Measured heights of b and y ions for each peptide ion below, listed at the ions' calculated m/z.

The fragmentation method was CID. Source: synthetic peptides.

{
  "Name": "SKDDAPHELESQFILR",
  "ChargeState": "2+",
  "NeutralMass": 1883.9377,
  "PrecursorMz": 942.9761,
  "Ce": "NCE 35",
  "data": {"288.203": [2, "y2"], "331.161": [3, "b3"], "401.287": [4, "y3"], "440.693": [2, "b8++"], "446.188": [10, "b4"], "517.225": [11, "b5"], "548.355": [7, "y4"], "636.341": [20, "y10++"], "676.414": [6, "y5"], "684.867": [17, "y11++"], "720.386": [11, "y12++"], "742.836": [2, "b13++"], "751.337": [9, "b7"], "763.446": [31, "y6"], "777.899": [19, "y13++"], "835.413": [28, "y14++"], "855.920": [1, "b15++"], "880.380": [21, "b8"], "892.489": [28, "y7"], "899.460": [5, "y15++"], "993.464": [12, "b9"], "1005.573": [42, "y8"], "1122.506": [17, "b10"], "1134.615": [25, "y9"], "1209.538": [2, "b11"], "1271.674": [14, "y10"], "1337.597": [4, "b12"], "1368.727": [100, "y11"], "1439.764": [24, "y12"], "1484.665": [3, "b13"], "1554.791": [6, "y13"], "1597.749": [4, "b14"], "1669.818": [2, "y14"], "1710.833": [8, "b15"]}
}

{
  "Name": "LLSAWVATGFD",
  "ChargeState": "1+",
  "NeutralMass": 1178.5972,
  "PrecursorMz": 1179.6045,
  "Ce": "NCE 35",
  "data": {"385.245": [1, "b4"], "439.182": [2, "y4"], "510.219": [2, "y5"], "571.324": [5, "b5"], "609.288": [17, "y6"], "670.392": [30, "b6"], "741.429": [31, "b7"], "795.367": [14, "y7"], "842.477": [26, "b8"], "866.404": [5, "y8"], "899.499": [33, "b9"], "953.436": [9, "y9"], "1046.567": [100, "b10"], "1066.520": [3, "y10"]}
}

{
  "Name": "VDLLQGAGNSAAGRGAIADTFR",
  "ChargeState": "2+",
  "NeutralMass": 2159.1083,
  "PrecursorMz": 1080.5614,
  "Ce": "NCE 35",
  "data": {"423.235": [13, "y3"], "609.299": [1, "y5"], "796.400": [2, "y17++"], "850.442": [4, "y8"], "973.514": [100, "y20++"], "1026.521": [1, "b11"], "1063.564": [4, "y10"], "1310.681": [2, "b14"], "1551.824": [1, "b17"], "1622.861": [2, "b18"], "1737.888": [20, "b19"], "1986.004": [1, "b21"]}
}

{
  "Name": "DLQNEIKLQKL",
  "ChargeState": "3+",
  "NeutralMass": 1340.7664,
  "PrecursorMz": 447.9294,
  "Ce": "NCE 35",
  "data": {"132.102": [1, "y1"], "229.118": [17, "b2"], "260.197": [1, "y2"], "315.221": [5, "y5++"], "357.177": [3, "b3"], "371.763": [12, "y6++"], "388.255": [2, "y3"], "421.224": [4, "b7++"], "436.284": [25, "y7++"], "493.306": [35, "y8++"], "501.340": [4, "y4"], "541.796": [1, "b9++"], "557.335": [100, "y9++"], "600.262": [2, "b5"], "605.843": [3, "b10++"], "613.877": [2, "y10++"], "713.346": [1, "b6"]}
}

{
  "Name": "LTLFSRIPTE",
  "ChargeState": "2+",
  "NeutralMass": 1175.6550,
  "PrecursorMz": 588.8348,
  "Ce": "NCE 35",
  "data": {"215.139": [7, "b2"], "249.108": [4, "y2"], "328.223": [8, "b3"], "346.161": [52, "y3"], "416.258": [1, "b7++"], "425.227": [1, "y7++"], "459.245": [13, "y4"], "464.784": [5, "b8++"], "475.292": [9, "b4"], "481.769": [27, "y8++"], "515.308": [14, "b9++"], "532.293": [5, "y9++"], "562.324": [8, "b5"], "615.346": [8, "y5"], "702.378": [30, "y6"], "718.425": [13, "b6"], "831.509": [100, "b7"], "849.446": [36, "y7"], "962.531": [26, "y8"], "1029.609": [4, "b9"], "1063.578": [2, "y9"]}
}

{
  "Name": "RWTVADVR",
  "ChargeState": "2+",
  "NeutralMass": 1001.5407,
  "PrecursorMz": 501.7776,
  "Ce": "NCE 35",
  "data": {"175.119": [7, "y1"], "274.187": [78, "y2"], "343.188": [1, "b2"], "389.214": [8, "y3"], "444.235": [1, "b3"], "543.304": [2, "b4"], "614.341": [2, "b5"], "660.367": [3, "y6"], "729.368": [100, "b6"], "828.436": [7, "b7"], "846.447": [8, "y7"]}
}

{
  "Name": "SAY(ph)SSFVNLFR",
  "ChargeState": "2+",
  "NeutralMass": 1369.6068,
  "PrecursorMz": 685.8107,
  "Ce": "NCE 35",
  "data": {"322.187": [37, "y2"], "402.106": [26, "b3"], "435.271": [25, "y3"], "489.138": [18, "b4"], "549.314": [100, "y4"], "576.170": [6, "b5"], "606.776": [31, "y9++"], "642.295": [6, "y10++"], "648.383": [67, "y5"], "723.239": [11, "b6"], "795.451": [50, "y6"], "822.307": [32, "b7"], "882.483": [39, "y7"], "936.350": [9, "b8"], "969.515": [58, "y8"], "1049.434": [25, "b9"], "1196.502": [11, "b10"], "1212.545": [35, "y9"]}
}

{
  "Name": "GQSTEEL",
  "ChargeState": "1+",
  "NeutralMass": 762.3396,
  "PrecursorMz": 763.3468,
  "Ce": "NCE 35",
  "data": {"261.145": [2, "y2"], "273.119": [1, "b3"], "374.167": [3, "b4"], "390.187": [5, "y3"], "491.235": [11, "y4"], "503.210": [46, "b5"], "578.267": [43, "y5"], "632.252": [100, "b6"]}
}

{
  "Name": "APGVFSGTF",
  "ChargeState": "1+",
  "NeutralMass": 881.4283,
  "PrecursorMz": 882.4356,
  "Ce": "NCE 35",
  "data": {"325.187": [6, "b4"], "411.187": [3, "y4"], "472.255": [40, "b5"], "558.256": [31, "y5"], "559.287": [22, "b6"], "616.309": [28, "b7"], "657.324": [9, "y6"], "714.346": [10, "y7"], "717.357": [100, "b8"], "811.398": [29, "y8"]}
}

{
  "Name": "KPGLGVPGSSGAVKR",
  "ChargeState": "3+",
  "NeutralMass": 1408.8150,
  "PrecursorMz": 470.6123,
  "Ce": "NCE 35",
  "data": {"175.119": [7, "y1"], "226.155": [7, "b2"], "227.145": [1, "b5++"], "237.163": [4, "y4++"], "265.674": [13, "y5++"], "283.176": [2, "b3"], "303.214": [7, "y2"], "309.190": [23, "y6++"], "325.205": [4, "b7++"], "352.706": [12, "y7++"], "353.716": [2, "b8++"], "381.217": [2, "y8++"], "396.261": [12, "b4"], "397.232": [6, "b9++"], "402.282": [14, "y3"], "429.743": [94, "y9++"], "440.748": [3, "b10++"], "453.282": [16, "b5"], "504.777": [3, "b12++"], "507.788": [6, "y11++"], "530.341": [28, "y5"], "552.350": [43, "b6"], "554.311": [2, "b13++"], "564.330": [5, "y12++"], "592.841": [23, "y13++"], "617.373": [18, "y6"], "618.359": [6, "b14++"], "641.367": [100, "y14++"], "649.403": [1, "b7"], "704.405": [5, "y7"], "706.425": [8, "b8"], "761.426": [9, "y8"], "793.457": [7, "b9"], "858.479": [27, "y9"], "880.489": [3, "b10"], "937.510": [1, "b11"], "1008.547": [1, "b12"], "1107.616": [1, "b13"]}
}

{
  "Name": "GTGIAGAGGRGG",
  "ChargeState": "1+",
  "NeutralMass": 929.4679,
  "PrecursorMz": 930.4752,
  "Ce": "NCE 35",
  "data": {"289.162": [2, "y3"], "329.182": [6, "b4"], "403.205": [3, "y5"], "457.241": [7, "b6"], "474.242": [9, "y6"], "528.278": [2, "b7"], "531.263": [17, "y7"], "585.299": [35, "b8"], "602.300": [15, "y8"], "642.321": [4, "b9"], "715.385": [9, "y9"], "772.406": [26, "y10"], "798.422": [100, "b10"], "855.443": [36, "b11"], "873.454": [24, "y11"]}
}

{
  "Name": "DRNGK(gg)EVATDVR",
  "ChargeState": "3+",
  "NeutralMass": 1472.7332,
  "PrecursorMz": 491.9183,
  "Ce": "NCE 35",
  "data": {"175.119": [3, "y1"], "272.135": [6, "b2"], "274.187": [100, "y2"], "330.687": [3, "y6++"], "343.172": [16, "b5++"], "386.178": [6, "b3"], "389.214": [9, "y3"], "395.209": [11, "y7++"], "407.694": [19, "b6++"], "443.200": [43, "b4"], "457.228": [65, "b7++"], "516.278": [2, "y8++"], "543.270": [19, "b9++"], "561.299": [67, "y5"], "600.784": [61, "b10++"], "601.810": [29, "y10++"], "650.318": [2, "b11++"], "660.367": [19, "y6"], "679.860": [3, "y11++"], "685.338": [8, "b5"], "789.410": [7, "y7"], "814.380": [8, "b6"], "913.449": [2, "b7"]}
}